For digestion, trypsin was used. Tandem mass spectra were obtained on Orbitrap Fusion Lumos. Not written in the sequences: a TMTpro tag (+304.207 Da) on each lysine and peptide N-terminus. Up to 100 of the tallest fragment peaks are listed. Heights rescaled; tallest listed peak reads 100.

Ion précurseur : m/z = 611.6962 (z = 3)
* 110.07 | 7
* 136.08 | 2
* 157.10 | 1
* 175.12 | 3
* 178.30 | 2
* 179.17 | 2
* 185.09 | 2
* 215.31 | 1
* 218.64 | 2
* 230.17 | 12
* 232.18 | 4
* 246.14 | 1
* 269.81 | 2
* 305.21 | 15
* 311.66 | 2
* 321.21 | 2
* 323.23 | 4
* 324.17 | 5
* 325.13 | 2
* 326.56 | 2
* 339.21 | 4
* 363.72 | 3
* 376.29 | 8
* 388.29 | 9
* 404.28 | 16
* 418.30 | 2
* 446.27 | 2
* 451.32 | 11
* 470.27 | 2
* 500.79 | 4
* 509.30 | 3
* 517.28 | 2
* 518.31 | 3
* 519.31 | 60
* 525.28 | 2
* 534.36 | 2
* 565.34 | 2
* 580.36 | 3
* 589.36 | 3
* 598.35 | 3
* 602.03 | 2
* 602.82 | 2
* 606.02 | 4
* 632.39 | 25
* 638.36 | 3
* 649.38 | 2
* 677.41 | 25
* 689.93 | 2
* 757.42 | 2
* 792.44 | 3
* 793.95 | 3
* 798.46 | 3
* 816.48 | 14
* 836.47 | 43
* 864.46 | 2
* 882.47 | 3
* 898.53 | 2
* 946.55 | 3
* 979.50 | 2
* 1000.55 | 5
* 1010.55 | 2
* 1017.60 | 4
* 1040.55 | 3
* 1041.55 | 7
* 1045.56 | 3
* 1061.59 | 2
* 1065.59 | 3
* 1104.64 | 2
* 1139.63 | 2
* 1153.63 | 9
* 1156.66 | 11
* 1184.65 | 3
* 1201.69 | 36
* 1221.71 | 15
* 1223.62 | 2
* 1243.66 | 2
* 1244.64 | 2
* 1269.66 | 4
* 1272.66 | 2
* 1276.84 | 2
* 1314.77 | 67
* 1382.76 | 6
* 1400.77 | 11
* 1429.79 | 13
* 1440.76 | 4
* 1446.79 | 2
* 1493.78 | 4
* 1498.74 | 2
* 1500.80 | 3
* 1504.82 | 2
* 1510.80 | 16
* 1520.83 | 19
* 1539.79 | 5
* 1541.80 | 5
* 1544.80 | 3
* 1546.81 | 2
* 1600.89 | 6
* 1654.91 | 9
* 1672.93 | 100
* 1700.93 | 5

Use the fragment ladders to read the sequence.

Neutral precursor mass: 1832.067 Da, from m/z 611.6962 at charge 3+.

y series, read from the C-terminus, beginning at water plus a proton (19.018):
y1 451.32: +432.30 = K(+304.21)
y2 580.36: +129.04 = E
y3 677.41: +97.05 = P
y(n) 1017.60: +340.19 = unidentified residues
y(n) 1104.64: +87.04 = S
y(n) 1201.69: +97.05 = P
y(n) 1314.77: +113.08 = L/I
y(n) 1429.79: +115.02 = D
How far from the last y ion to MH+? 403.28 = V with the terminal +304.21

b fragments, read from the N-terminus, starting with one proton (1.007):
b1 404.28: +403.27 = V with the terminal +304.21
b2 519.31: +115.03 = D
b3 632.39: +113.08 = L/I
b5 816.48: +184.09 = possibly P + S
b7 1000.55: +184.07 = possibly P + S
b8 1156.66: +156.11 = R
b10 1382.76: +226.10 = possibly E + P
Gap between the last b ion and the whole peptide (MH+, less water): 432.30 = K(+304.21)

These steps get as far as VDLPS(184.07 Da)RPEK, leaving the gaps open. Leu and Ile weigh the same, so both are written L.

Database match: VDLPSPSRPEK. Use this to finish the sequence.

PS weighs 184.085, for the gap of 184.07.
Calculated mass 1832.065 Da; observed 1832.067 Da.

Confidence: near certain, 99%
Fragment assignments: 157.10 PS-28 internal, 185.09 PS internal, 305.21 intact tag, 339.21 y3^2+, 376.29 a1, 404.28 b1, 451.32 y1, 500.79 y6-17^2+, 509.30 y6^2+, 519.31 b2, 525.28 PSPSR internal, 580.36 y2, 606.02 parent-17^3+, 632.39 b3, 649.38 y9-17^2+, 677.41 y3, 798.46 b5-18, 816.48 b5, 1000.55 b7, 1017.60 y6, 1104.64 y7, 1139.63 b8-17, 1156.66 b8, 1201.69 y8, 1314.77 y9, 1382.76 b10, 1429.79 y10